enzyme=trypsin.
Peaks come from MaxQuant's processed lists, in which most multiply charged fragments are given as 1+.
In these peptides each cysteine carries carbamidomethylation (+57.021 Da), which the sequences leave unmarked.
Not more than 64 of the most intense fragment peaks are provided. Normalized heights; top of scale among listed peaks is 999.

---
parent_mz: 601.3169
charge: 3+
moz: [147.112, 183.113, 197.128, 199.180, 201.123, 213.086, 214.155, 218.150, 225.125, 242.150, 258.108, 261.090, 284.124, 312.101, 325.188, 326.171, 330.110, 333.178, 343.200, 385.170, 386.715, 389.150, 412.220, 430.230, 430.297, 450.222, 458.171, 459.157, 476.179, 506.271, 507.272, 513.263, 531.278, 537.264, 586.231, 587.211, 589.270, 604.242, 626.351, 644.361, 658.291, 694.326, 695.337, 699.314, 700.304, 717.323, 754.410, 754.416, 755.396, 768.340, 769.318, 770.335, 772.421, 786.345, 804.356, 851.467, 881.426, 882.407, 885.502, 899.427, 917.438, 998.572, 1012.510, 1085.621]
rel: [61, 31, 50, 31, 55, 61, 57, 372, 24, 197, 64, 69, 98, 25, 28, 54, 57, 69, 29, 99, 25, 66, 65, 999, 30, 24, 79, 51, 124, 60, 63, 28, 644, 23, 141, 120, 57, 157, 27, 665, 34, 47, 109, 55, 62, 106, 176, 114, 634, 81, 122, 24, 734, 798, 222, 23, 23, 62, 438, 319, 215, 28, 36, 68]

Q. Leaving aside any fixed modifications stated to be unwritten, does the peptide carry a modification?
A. None to report.

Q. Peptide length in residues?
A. It has 16 residues.

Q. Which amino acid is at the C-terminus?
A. Lysine, i.e. K.

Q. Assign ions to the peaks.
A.
| m/z | ion |
|---|---|
| 147.112 | y1 |
| 218.150 | y2 |
| 333.178 | y3 |
| 430.230 | y4 |
| 531.278 | y5 |
| 644.361 | y6 |
| 772.421 | y7 |
| 386.715 | y7^2+ |
| 885.502 | y8 |
| 1085.621 | y10 |
| 476.179 | b4 |
| 604.242 | b5 |
| 717.323 | b6 |
| 804.356 | b7 |
| 917.438 | b8 |
| 201.123 | y2-NH3 |
| 412.220 | y4-H2O |
| 513.263 | y5-H2O |
| 626.351 | y6-H2O |
| 754.410 | y7-H2O |
| 755.396 | y7-NH3 |
| 330.110 | b3-NH3 |
| 458.171 | b4-H2O |
| 459.157 | b4-NH3 |
| 586.231 | b5-H2O |
| 587.211 | b5-NH3 |
| 699.314 | b6-H2O |
| 700.304 | b6-NH3 |
| 786.345 | b7-H2O |
| 899.427 | b8-H2O |
| 1012.510 | b9-H2O |
| 213.086 | int PD |
| 214.155 | int QL-CO |
| 242.150 | int QL |
| 258.108 | int EQ |
| 261.090 | int ME |
| 284.124 | int PDA |
| 325.188 | int QIT-H2O |
| 343.200 | int QIT |
| 385.170 | int TPDA |
| 389.150 | int MEQ |

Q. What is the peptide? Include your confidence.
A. QSMEQLSLIQITPDAK 99%

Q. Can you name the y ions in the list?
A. y1, y2, y3, y4, y5, y6, y7, y8 and y10.